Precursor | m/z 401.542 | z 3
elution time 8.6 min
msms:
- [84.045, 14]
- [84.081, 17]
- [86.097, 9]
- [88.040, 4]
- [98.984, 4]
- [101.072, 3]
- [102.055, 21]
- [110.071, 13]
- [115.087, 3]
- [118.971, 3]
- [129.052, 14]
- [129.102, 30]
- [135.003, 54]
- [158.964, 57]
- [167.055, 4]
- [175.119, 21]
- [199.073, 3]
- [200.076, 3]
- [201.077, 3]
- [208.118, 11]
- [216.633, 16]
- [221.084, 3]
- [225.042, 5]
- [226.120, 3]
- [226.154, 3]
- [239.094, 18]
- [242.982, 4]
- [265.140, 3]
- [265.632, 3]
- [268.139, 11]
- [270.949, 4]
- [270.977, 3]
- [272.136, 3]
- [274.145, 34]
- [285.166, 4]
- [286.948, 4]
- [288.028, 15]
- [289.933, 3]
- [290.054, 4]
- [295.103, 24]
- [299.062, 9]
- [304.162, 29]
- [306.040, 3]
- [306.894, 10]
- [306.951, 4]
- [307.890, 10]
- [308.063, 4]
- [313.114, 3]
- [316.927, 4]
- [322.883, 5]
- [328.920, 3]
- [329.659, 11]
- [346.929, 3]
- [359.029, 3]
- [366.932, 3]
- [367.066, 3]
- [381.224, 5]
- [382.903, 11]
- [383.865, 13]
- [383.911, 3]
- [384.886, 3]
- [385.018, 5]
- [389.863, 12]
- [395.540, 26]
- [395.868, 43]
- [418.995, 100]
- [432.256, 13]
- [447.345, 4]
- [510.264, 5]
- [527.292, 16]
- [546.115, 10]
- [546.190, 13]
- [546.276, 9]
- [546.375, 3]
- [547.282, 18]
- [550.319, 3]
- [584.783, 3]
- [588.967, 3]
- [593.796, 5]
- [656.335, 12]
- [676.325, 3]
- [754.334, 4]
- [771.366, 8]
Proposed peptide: QRLEEDKER - almost certain
Chemical formula: C48H83N17O19
Calculated monoisotopic mass: 1201.6051 Da
Bonds covered: 6 of 8
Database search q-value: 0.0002
From protein: Ensconsin (MAP7, Q14244)
Protein's organism: Homo sapiens
Annotation: p-NH3^3 395.868, y4^2 274.145, y2 304.162, p-H2O^3 395.540, y1 175.119, immonium E 102.055, y4 547.282, immonium K-NH3 84.081, b4 527.292, y3^2 216.633, immonium E-H2O 84.045, y3 432.256, b5 656.335, y5-H2O^2 329.659, y3-NH3^2 208.118, b2-NH3 268.139, immonium L/I 86.097, b6 771.366, b4-NH3 510.264, b3-NH3 381.224, b6-NH3 754.334, b2 285.166, immonium D 88.040, y4-NH3^2 265.632, a1 101.072, y4-H2O^2 265.140, y5 676.325

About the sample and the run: The sample was taken from Homo sapiens. Conditions of this sample: strain: HEK293T; material: cells (anti-FLAG immunoprecipitate); time: 48 h after transfection; extract: glycine eluate, trypsin digest. Enzyme used for proteolysis: trypsin. Precursors were fragmented using HCD; instrument: Q Exactive.